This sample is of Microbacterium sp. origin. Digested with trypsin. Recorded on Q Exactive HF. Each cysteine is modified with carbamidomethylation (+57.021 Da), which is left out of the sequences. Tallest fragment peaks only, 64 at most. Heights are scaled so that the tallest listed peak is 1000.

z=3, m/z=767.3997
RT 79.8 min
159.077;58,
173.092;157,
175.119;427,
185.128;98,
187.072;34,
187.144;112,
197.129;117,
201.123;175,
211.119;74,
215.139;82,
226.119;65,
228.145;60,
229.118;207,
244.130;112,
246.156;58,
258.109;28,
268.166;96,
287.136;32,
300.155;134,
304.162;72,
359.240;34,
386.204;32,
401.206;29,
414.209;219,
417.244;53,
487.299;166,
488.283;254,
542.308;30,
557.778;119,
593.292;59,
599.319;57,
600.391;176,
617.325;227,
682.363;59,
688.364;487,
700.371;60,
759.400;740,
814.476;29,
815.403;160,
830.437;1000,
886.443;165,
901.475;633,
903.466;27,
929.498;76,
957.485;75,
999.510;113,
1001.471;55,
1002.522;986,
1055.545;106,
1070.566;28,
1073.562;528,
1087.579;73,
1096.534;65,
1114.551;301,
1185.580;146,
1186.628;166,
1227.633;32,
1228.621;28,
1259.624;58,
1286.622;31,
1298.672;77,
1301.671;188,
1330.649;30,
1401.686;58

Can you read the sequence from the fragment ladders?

With m/z 767.3997 and charge 3+, the precursor has a neutral mass of 2299.177 Da.

y ions: C-terminus first, starting mass water plus a proton (19.018):
y1 175.119: +156.101 = R
y2 304.162: +129.043 = E
y3 417.244: +113.082 = L/I
y4 488.283: +71.039 = A
y5 617.325: +129.042 = E
y6 688.364: +71.039 = A
y7 759.400: +71.036 = A
y8 830.437: +71.037 = A
y9 901.475: +71.038 = A
y10 1002.522: +101.047 = T
y11 1073.562: +71.040 = A
y13 1301.671: +228.109 = maybe D + L/I, or E + V, or M + P; order not shown
From the final y ion to the full peptide (MH+): 998.51 = a gap, left open

b ions read from the N-terminal end; the starting point is a proton (1.007):
b2 228.145: +227.138 = maybe A + R, or L/I + N, or Q + V; order not shown
b? 414.209: +186.064 = maybe W, or A + D, or E + G; order not shown
b? 542.308: +128.099 = K
b? 700.371: +158.063 = maybe A + S, or G + T; order not shown
b? 815.403: +115.032 = D
b? 886.443: +71.040 = A
b? 1114.551: +228.108 = maybe D + L/I, or E + V, or M + P; order not shown
b? 1227.633: +113.082 = L/I
b? 1298.672: +71.039 = A

Joining the ladders at b 886.443 and y 1301.671: 113.08 = L/I
Joining the ladders at b 1114.551 and y 1301.671: 115.03 = D

These steps get as far as [227.138 Da][186.064 Da]K[158.063 Da]DALDLATAAAAEALER, leaving the gaps open. L stands for leucine or isoleucine, which have the same mass.

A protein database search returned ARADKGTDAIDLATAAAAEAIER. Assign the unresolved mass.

Gap 227.138 -> AR (227.138)
Gap 186.064 -> AD (186.064)
Gap 158.063 -> GT (158.069)
The whole peptide comes to 2299.177 Da, against 2299.177 measured.

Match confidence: 0.99
Explained peaks: int(GT) = 159.08, int(AT) = 173.09, y1 = 175.12, int(AI) = 185.13, int(AD) = 187.07, int(ID-CO) = 201.12, b2-NH3 = 211.12, b2 = 228.15, int(ID) = 229.12, int(DK) = 244.13, y2-NH3 = 287.14, int(DAI) = 300.16, y2 = 304.16, int(TDAI) = 401.21, b4 = 414.21, y3 = 417.24, y4 = 488.28, b5 = 542.31, b11^2 = 557.78, y5 = 617.33, b7-H2O = 682.36, y6 = 688.36, b7 = 700.37, y7 = 759.40, b8 = 815.40, y8 = 830.44, b9 = 886.44, y9 = 901.48, y10 = 1002.52, y11-H2O = 1055.55, y11 = 1073.56, b11-H2O = 1096.53, b11 = 1114.55, b12 = 1227.63, b13 = 1298.67, y13 = 1301.67